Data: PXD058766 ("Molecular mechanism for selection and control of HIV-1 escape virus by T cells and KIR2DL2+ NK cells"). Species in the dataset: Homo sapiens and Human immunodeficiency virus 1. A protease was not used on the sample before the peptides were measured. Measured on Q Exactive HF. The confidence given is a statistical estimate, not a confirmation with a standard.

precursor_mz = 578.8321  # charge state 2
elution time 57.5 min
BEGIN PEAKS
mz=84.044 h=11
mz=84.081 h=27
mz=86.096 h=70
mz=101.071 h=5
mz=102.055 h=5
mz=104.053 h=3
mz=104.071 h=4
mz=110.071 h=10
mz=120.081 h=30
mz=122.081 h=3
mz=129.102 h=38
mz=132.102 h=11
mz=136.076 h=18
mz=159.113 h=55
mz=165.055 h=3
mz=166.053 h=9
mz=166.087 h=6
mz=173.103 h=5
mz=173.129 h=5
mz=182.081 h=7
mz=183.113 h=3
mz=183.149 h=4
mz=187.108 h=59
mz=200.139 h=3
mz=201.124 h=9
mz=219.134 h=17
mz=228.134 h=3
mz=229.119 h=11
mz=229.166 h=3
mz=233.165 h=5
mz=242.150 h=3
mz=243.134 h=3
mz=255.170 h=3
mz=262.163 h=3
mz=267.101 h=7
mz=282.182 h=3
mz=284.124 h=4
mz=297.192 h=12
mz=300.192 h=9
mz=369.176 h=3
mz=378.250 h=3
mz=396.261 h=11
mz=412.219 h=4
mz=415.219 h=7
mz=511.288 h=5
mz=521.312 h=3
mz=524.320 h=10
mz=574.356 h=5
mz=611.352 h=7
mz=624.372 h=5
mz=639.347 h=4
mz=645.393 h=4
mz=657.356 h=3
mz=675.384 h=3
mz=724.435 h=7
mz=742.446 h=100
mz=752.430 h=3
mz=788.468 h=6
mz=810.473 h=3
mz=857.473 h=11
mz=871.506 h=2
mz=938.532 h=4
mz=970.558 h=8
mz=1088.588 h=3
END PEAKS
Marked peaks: 84.044 [imm Q-17]; 84.081 [imm K-17]; 86.096 [imm L/I]; 101.071 [imm Q]; 132.102 [y1]; 159.113 [a2]; 187.108 [b2]; 200.139 [int AK]; 201.124 [y2-18]; 219.134 [y2]; 228.134 [int VQ]; 229.119 [int LD]; 282.182 [b3-18]; 284.124 [int DPA]; 297.192 [int PAK]; 300.192 [b3]; 396.261 [int PAKV]; 412.219 [int DPAK]; 415.219 [b4]; 524.320 [int PAKVQ]; 574.356 [y5]; 611.352 [int PAKVQS]; 645.393 [y6]; 724.435 [y7-18]; 742.446 [y7]; 810.473 [b8]; 857.473 [y8]; 938.532 [b9]; 970.558 [y9]
ID: SVLDPAKVQSL
How sure: very strong
Mods: none; Calculated mass: 1155.6499 Da; Precursor mass error: -0.3 ppm; Explained intensity: 69%; Cleavages seen: 8 of 10; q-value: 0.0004; Source protein: Sulfiredoxin-1 (SRXN1, Q9BYN0); Protein's organism: Homo sapiens; Measured neutral mass: 1155.650 Da